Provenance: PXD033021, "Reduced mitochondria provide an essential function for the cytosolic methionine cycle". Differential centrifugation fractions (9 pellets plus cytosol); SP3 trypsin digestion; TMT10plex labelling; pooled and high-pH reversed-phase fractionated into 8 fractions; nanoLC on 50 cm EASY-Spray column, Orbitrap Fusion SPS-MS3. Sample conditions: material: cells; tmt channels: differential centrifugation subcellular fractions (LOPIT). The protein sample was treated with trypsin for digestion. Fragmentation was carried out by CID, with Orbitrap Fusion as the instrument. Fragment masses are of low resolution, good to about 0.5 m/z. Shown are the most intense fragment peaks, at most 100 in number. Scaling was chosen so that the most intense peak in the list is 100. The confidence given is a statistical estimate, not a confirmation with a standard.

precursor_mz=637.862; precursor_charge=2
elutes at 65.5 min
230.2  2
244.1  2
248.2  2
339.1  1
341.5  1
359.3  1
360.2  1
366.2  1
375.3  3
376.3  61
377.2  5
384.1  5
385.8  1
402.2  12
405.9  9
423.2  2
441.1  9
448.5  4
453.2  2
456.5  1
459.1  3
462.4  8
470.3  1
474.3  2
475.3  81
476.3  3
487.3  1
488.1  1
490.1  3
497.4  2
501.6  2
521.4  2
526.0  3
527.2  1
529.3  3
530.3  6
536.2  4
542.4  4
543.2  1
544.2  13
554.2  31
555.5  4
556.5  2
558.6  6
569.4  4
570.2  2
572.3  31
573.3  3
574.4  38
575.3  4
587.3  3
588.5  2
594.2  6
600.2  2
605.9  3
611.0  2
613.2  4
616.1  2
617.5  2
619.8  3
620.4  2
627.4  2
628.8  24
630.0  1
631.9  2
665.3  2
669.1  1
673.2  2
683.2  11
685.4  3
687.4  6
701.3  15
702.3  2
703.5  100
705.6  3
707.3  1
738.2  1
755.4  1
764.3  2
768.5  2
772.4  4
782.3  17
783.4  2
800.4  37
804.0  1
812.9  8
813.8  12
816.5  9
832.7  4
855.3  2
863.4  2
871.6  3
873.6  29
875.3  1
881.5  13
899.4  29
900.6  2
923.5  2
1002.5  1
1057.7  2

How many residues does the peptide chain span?
The peptide has 11 residues.

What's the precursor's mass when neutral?
With 1.00728 as the proton mass, (m/z − 1.00728) × 2 = 1273.709 Da.

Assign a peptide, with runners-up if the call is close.
* TGGGEGIEVVK[TMT6plex]	99%

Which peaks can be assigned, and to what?
376.3	y1+
377.2	y1+ 13C
384.1	b5-H2O+
402.2	b5+
441.1	b6-H2O+
459.1	b6+
475.3	y2+
476.3	y2+ 13C
530.3	y8++
544.2	a7+
554.2	b7-H2O+
572.3	b7+
573.3	b7+ 13C
574.4	y3+
575.3	y3+ 13C
587.3	y10++
628.8	prec-H2O++
683.2	b8-H2O+
685.4	y4-H2O+
701.3	b8+
702.3	b8+ 13C
703.5	y4+
772.4	a9+
782.3	b9-H2O+
783.4	b9-H2O+ 13C
800.4	b9+
816.5	y5+
873.6	y6+
881.5	b10-H2O+
899.4	b10+
900.6	b10+ 13C